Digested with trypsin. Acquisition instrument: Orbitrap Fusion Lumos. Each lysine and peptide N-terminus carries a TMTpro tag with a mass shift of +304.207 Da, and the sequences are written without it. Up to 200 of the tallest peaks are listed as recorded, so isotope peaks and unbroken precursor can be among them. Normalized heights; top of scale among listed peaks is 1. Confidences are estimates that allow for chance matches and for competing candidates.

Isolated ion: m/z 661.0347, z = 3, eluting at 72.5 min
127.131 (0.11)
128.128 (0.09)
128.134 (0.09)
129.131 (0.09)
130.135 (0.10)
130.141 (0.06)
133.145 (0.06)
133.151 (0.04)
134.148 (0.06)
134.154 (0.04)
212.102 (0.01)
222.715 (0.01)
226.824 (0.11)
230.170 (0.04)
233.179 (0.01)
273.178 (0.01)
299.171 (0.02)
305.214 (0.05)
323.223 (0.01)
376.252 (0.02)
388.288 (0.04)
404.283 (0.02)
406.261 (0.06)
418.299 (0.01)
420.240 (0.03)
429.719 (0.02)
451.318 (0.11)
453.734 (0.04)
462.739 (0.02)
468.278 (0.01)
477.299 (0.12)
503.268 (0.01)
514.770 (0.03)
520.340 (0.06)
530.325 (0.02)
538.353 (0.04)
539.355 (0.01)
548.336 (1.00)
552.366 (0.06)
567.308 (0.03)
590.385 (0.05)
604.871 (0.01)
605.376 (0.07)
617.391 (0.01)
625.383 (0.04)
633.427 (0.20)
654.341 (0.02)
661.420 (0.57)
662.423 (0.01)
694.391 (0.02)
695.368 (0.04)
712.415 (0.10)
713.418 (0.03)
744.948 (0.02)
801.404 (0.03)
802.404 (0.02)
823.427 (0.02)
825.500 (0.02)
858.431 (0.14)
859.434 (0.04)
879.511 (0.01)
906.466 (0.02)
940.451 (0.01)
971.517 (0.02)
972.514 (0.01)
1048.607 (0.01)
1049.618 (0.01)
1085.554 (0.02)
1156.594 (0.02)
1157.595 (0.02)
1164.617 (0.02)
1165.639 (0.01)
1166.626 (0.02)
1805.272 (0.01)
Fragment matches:
b5	858.431
y1	451.318
reporter ion	127.131
reporter ion	130.135
y4	712.415
reporter ion	128.128
reporter ion	129.131
reporter ion	128.134
reporter ion	134.148
y2-H2O	520.340
reporter ion	130.141
reporter ion	133.145
intact tag	305.214
b5 M+1	859.434
y2	538.353
y3	625.383
reporter ion	134.154
reporter ion	133.151
y4 M+1	713.418
b4	801.404
b9	1156.594
b8	1085.554
b3	654.341
b6	971.517
b9 M+1	1157.595
b4 M+1	802.404
y5	825.500
internal-IGGA	299.171
y2 M+1	539.355
b6 M+1	972.514
b1	468.278
y6-NH3	879.511
Proposed peptide: YEGFGIGGAISSSK (confidence 99%)
Elemental formula: C77[13C]14H143N17[15N]4O27
Monoisotopic mass: 1980.0813 Da
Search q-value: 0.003
Measured neutral mass: 1980.082 Da
Specificity: one end was not made by the enzyme
Order not fixed by the main ion series: E2-G3